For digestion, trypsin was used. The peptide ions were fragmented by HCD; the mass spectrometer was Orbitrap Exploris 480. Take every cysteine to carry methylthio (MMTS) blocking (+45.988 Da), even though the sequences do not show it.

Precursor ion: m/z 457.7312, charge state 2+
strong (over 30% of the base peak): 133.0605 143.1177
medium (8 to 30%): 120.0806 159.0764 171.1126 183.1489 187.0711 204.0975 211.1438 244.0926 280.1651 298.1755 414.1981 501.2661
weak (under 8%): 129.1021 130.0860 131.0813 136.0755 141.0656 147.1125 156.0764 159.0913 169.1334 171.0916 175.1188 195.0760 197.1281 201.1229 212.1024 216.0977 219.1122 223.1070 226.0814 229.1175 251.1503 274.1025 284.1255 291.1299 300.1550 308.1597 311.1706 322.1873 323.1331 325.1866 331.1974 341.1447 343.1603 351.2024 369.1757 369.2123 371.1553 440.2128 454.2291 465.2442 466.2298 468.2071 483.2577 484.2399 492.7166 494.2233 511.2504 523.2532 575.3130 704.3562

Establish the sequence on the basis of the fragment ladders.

The uncharged mass of the precursor at m/z 457.7312 (2+) is 913.448 Da.

y-ion ladder, read starting at the C-terminus, from H2O plus a proton (19.018):
y1 133.0605: +114.0427 = N
y2 204.0975: +71.0370 = A
y3 291.1299: +87.0324 = S
y5 501.2661: +210.1362 = maybe L/I + P; order not shown
From the last y ion up to MH+: 413.19 = an unresolved gap

b ions: N-terminus first, starting mass one proton (1.007):
b2 171.1126: +170.1053 = maybe A + V, or G + L/I; order not shown
b3 300.1550: +129.0424 = E
b4 414.1981: +114.0431 = N
b5 511.2504: +97.0523 = P

Joining the ladders at b 511.2504 and y 291.1299: 113.08 = L/I

These singly charged ions give only part of the sequence: <170.1053>ENPLSAN. I and L are not distinguished.

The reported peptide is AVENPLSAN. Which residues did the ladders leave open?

170.1053 Da is AV, whose residues add up to 170.106.
The peptide's calculated mass is 913.451 Da.

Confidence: firm
Ion assignments:
| m/z | ion |
|---|---|
| 131.08 | internal SA-28 |
| 133.06 | y1 |
| 141.07 | internal SA-18 |
| 143.12 | a2 |
| 159.08 | internal SA |
| 171.11 | b2 |
| 183.15 | internal PL-28 |
| 187.07 | y2-17 |
| 201.12 | internal LS |
| 204.10 | y2 |
| 211.14 | internal PL |
| 212.10 | internal NP |
| 216.10 | internal EN-28 |
| 226.08 | internal EN-18 |
| 229.12 | internal VE |
| 244.09 | internal EN |
| 274.10 | y3-17 |
| 280.17 | internal PLS-18 |
| 291.13 | y3 |
| 298.18 | internal PLS |
| 300.16 | b3 |
| 323.13 | internal ENP-18 |
| 325.19 | internal NPL |
| 341.14 | internal ENP |
| 343.16 | internal VEN |
| 369.21 | internal PLSA |
| 414.20 | b4 |
| 440.21 | internal VENP |
| 454.23 | internal ENPL |
| 483.26 | y5-18 |
| 484.24 | y5-17 |
| 494.22 | b5-17 |
| 501.27 | y5 |
| 511.25 | b5 |